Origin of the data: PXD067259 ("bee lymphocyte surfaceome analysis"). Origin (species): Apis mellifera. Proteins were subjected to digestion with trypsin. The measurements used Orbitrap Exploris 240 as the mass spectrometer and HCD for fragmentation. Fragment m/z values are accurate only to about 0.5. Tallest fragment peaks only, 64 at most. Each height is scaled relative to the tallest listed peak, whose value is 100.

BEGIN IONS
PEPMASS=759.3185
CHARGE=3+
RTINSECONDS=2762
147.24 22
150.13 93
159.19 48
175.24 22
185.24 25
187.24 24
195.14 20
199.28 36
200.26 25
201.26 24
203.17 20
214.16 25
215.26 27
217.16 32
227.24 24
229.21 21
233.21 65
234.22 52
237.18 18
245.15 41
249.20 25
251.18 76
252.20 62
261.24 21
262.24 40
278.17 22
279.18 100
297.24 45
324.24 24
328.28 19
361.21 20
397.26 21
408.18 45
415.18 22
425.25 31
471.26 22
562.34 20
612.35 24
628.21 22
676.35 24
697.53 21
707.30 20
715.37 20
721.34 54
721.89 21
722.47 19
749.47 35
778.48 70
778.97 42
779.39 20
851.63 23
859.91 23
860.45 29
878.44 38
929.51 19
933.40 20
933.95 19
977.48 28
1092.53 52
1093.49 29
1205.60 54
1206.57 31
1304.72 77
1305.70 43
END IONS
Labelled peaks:
150.13  y1
251.18  a2
261.24  b2-H2O
278.17  b4^2
279.18  b2
297.24  y2
408.18  b3
612.35  b5
721.34  y5
749.47  b6
778.48  b13^2
859.91  b14^2
878.44  b7
933.40  b15^2
977.48  b8
1092.53  b9
1093.49  b9 isotope
1205.60  b10
1206.57  b10 isotope
1304.72  b11
1305.70  b11 isotope
Proposed sequence: YDEFGHEVDLVHNYM[+15.9949]NFM
Match probability: 0.99
Modified residues: oxidation on M15 | Molecular formula: C102H138N24O32S2 | Theoretical neutral mass: 2274.9350 Da | Matched intensity: 45% | Backbone bonds with an ion: 15 of 17 | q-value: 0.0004 | From protein: Hexamerin 70b (Hex70b, Q6J4Q1) | Position in protein: 522-539 | Taxon: Apis mellifera | Precursor neutral mass: 2274.934 Da